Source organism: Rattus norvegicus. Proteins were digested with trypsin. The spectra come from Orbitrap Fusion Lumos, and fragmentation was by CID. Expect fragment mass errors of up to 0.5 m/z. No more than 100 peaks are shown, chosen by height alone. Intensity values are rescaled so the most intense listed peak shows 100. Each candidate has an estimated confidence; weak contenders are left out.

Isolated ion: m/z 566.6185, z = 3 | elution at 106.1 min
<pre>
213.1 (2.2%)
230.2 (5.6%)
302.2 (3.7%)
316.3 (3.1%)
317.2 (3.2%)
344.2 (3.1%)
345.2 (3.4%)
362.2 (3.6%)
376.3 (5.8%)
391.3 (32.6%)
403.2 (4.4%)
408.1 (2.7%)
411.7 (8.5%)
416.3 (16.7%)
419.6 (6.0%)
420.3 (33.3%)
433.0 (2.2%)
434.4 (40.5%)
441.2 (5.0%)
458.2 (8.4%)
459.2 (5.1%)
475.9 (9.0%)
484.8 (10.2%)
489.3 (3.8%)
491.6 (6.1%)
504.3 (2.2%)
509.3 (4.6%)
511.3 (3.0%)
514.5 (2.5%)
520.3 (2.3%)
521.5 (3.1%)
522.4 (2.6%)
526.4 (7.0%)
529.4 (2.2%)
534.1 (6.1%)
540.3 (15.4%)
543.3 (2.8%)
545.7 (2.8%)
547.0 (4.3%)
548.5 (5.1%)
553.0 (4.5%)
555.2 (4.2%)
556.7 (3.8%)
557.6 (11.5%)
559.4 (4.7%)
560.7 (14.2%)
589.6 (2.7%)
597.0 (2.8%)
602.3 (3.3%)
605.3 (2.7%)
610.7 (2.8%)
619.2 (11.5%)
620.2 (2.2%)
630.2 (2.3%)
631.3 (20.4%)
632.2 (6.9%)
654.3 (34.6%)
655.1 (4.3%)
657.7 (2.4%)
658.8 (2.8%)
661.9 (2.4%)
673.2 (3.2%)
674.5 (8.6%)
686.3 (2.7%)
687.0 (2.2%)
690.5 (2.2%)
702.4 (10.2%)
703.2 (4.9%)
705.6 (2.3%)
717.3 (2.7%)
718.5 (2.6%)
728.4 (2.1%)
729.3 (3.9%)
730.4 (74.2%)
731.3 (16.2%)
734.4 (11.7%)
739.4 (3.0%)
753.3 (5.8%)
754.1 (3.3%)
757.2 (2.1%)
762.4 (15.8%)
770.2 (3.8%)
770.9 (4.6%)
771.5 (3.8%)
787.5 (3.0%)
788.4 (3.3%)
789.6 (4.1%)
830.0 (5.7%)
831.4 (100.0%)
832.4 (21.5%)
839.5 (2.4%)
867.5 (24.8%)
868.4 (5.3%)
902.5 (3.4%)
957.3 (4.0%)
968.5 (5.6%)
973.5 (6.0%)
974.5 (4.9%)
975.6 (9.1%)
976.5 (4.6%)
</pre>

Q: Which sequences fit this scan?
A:
1. (+229.16)-SWQVHPDIDSER, almost certain

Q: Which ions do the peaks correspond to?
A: 831.4 -> y7; 730.4 -> b4; 434.4 -> b5²⁺; 654.3 -> b9²⁺; 391.3 -> y3; 867.5 -> b5; 832.4 -> y7 isotope; 631.3 -> b3; 416.3 -> y7²⁺; 731.3 -> b4 isotope; 762.4 -> b11²⁺; 540.3 -> b7²⁺; 560.7 -> p-H2O³⁺; 734.4 -> y6; 619.2 -> y5; 484.8 -> y8²⁺; 702.4 -> a4; 475.9 -> y8-H2O²⁺; 632.2 -> b3 isotope; 968.5 -> y8; 868.4 -> b5 isotope; 317.2 -> b1; 620.2 -> y5 isotope